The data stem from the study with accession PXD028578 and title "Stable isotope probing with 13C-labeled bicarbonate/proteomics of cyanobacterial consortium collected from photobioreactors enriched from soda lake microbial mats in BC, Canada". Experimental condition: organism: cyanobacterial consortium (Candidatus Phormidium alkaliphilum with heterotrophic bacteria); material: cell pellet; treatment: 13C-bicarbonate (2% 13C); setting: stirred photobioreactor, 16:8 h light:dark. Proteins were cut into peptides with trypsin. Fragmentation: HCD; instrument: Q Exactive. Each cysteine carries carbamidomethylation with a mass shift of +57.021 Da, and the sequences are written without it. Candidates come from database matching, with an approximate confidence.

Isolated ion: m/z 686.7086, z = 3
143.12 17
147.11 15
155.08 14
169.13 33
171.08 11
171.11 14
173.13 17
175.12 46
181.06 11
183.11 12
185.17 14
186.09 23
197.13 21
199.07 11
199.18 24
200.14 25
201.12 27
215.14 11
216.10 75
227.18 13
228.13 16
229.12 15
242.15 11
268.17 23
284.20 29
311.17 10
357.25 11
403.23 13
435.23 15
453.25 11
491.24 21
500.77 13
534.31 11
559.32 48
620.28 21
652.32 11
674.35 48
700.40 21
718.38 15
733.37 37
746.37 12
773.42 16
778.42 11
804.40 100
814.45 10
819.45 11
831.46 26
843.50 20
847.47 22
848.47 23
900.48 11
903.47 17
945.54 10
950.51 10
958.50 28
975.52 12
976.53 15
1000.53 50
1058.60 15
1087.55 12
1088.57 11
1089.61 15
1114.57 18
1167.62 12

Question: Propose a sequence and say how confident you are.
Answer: IKM(ox)TVELINPVAIEQGMR
Conf.: 0.99

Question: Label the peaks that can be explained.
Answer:
m/z 175.12: y1+
m/z 268.17: int PVA
m/z 284.20: int VAI
m/z 311.17: int NPV
m/z 491.24: y4+
m/z 500.77: y9++
m/z 620.28: y5+
m/z 718.38: b6+
m/z 733.37: y6+
m/z 804.40: y7+
m/z 831.46: b7+
m/z 848.47: b15++
m/z 903.47: y8+
m/z 1000.53: y9+
m/z 1058.60: b9+
m/z 1114.57: y10+

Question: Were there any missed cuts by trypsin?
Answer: Total missed: 1 (after K2).